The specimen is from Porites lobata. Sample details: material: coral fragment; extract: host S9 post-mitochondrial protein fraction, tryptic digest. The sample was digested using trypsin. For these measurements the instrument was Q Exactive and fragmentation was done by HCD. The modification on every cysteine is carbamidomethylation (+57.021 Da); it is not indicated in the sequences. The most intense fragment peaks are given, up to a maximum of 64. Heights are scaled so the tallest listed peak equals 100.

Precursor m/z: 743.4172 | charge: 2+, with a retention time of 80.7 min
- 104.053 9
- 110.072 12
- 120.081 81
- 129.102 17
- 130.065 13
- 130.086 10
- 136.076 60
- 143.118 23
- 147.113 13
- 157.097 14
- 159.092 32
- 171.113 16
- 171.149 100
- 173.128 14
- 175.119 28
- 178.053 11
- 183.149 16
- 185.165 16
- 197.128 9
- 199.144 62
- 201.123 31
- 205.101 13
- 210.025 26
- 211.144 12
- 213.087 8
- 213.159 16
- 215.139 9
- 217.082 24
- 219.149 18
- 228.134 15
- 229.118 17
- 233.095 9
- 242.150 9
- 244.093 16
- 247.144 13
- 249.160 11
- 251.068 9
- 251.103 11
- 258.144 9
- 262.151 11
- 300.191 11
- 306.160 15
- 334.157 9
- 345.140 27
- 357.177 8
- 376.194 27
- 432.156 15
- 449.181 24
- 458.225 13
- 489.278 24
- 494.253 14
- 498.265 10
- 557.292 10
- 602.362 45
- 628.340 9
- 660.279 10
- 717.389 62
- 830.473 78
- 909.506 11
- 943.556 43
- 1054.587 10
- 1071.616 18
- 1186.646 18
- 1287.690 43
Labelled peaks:
- y1, 175.119
- y2, 262.151
- y3, 376.194
- y4, 489.278
- y5, 602.362
- y6, 717.389
- y7, 830.473
- y8, 943.556
- y9, 1071.616
- y10, 1186.646
- y11, 1287.690
- b2, 199.144
- b3, 300.191
- y9-NH3, 1054.587
- a2, 171.149
- VT-CO internal, 173.128
- VT internal, 201.123
- TD internal, 217.082
- LN internal, 228.134
- LD internal, 229.118
- QL internal, 242.150
- DQ internal, 244.093
- TDQ internal, 345.140
- DQL internal, 357.177
- TDQL internal, 458.225
Best match: VVTDQLLDLLNSR (confidence 0.99)
Mods: none
Molecular formula: C64H112N18O22
Mass error: -0.0 ppm
Explained intensity: 54%
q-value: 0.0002
Protein's organism: Porites lobata
Order not fixed by the main ion series: none